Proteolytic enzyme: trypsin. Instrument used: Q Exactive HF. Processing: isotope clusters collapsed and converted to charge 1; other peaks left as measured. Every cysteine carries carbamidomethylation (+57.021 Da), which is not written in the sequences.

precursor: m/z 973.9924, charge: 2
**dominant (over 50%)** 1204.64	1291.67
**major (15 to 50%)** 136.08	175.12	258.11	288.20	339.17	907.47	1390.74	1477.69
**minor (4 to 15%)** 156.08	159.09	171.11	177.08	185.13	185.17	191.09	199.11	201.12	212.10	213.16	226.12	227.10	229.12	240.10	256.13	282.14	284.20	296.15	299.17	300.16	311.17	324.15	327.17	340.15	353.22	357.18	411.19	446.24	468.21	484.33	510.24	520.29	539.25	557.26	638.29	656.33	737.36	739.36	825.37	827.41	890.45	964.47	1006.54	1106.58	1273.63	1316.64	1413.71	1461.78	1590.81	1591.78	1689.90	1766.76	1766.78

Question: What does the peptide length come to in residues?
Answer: It has 18 residues.

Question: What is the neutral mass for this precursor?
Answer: Computed: 1945.970 Da. Method: (m/z − 1.00728) × 2.

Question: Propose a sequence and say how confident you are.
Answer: EQVEAVSPTVGLVQGYDR, secure

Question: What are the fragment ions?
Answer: 1291.67 -> y12, 1204.64 -> y11, 1390.74 -> y13, 175.12 -> y1, 907.47 -> y8, 258.11 -> b2, 136.08 -> immonium Y, 339.17 -> b3-H2O, 1461.78 -> y14, 300.16 -> internal VEA, 240.10 -> b2-H2O, 229.12 -> internal VE, 213.16 -> internal LV, 1590.81 -> y15, 185.17 -> internal LV-CO, 638.29 -> y5, 557.26 -> b5, 539.25 -> b5-H2O, 357.18 -> b3, 468.21 -> b4-H2O, 1689.90 -> y16, 1006.54 -> y9, 171.11 -> internal AV, 510.24 -> y4, 890.45 -> y8-NH3, 199.11 -> internal PT, 201.12 -> internal TV, 737.36 -> y6, 340.15 -> b3-NH3, 656.33 -> b6, 282.14 -> internal VEA-H2O

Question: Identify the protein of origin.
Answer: Transcriptional regulator, TetR family (SRIMR7_12510, A0ABY3Z033), residues 94 to 111.

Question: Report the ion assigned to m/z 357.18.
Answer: m/z 357.18 is assigned as b3, that is, the first 3 residues (EQV), charge 1+.